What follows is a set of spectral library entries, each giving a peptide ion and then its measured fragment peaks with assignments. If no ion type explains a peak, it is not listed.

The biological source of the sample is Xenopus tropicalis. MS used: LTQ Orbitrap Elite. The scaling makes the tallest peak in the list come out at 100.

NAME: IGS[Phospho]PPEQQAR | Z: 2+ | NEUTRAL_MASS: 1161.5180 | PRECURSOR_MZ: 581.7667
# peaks
84.0443	8 = imm. E-H2O,
86.0963	32 = imm. L/I,
102.0547	5 = imm. E,
171.1114	4 = b2,
175.1176	6 = y1,
240.1327	8 = b3-H3PO4,
338.1083	5 = b3,
364.6844	20 = y6++,
374.2107	4 = y3,
413.2120	43 = y7++,
447.7216	51 = y8-H3PO4++,
476.2279	4 = y9-H3PO4++,
502.2698	8 = y4,
631.3135	43 = y5,
711.3358	4 = y6-NH3,
728.3627	100 = y6,
825.4199	28 = y7,
826.4094	6 = y7 iso1,
951.4572	7 = y9-H3PO4
END
Estimated confidence: 99%

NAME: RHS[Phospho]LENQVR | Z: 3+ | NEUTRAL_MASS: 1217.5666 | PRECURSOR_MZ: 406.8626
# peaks
86.0967	100 = imm. L/I,
101.0710	9 = imm. Q,
102.0550	51 = imm. E,
110.0711	34 = imm. H,
112.0867	7 = imm. R-NH3,
157.1087	9 = y1-H2O,
158.0925	9 = y1-NH3,
175.1184	47 = y1,
182.0972	42 = b3-H3PO4++,
274.1868	12 = y2,
277.1388	8 = b2-NH3,
294.1670	50 = b2,
363.1873	61 = b3-H3PO4,
385.2174	11 = y3-NH3,
402.2429	13 = y3,
476.2724	10 = b4-H3PO4,
516.2859	77 = y4,
627.3173	11 = y5-H2O,
628.3038	13 = y5-NH3,
645.3277	16 = y5
END
Estimated confidence: 99%